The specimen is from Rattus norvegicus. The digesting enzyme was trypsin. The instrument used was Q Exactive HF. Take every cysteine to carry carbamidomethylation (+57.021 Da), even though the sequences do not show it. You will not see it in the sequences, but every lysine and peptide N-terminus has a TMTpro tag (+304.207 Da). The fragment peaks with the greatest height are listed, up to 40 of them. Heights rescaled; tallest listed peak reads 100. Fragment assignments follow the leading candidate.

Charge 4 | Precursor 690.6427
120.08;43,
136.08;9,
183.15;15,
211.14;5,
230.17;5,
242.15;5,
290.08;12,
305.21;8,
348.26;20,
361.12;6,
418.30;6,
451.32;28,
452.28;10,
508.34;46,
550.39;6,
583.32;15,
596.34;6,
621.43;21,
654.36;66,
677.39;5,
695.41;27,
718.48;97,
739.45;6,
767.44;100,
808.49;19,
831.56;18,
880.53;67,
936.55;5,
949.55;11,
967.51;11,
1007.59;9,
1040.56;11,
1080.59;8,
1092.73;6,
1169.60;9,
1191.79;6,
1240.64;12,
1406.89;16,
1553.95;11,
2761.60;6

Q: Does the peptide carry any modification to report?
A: No, none to report.

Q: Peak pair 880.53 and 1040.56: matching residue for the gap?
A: The observed gap, 160.03, agrees with the residue mass of cysteine (C) with carbamidomethylation, 160.03.

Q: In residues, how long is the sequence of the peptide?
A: Its length is 21 residues.

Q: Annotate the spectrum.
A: 767.44 -> b4, 718.48 -> y4, 880.53 -> b5, 654.36 -> b3, 508.34 -> y2, 120.08 -> immonium F, 451.32 -> y1, 621.43 -> y3, 831.56 -> y5, 183.15 -> int LP-CO, 583.32 -> b2, 290.08 -> int CE, 1240.64 -> b8, 1040.56 -> b6, 452.28 -> b1, 1169.60 -> b7, 305.21 -> cleaved tag, 739.45 -> a4, 361.12 -> int CEA, 211.14 -> int LP

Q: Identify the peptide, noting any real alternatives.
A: FMALICEASGGGAFLVLPLGK 99%

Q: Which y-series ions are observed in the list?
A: y1, y2, y3, y4 and y5.

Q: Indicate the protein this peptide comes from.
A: Coronin-1A (Coro1a, Q91ZN1), residues 46 to 66.

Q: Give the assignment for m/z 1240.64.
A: That peak, m/z 1240.64, is b8: the first 8 residues (FMALICEA), charge 1+.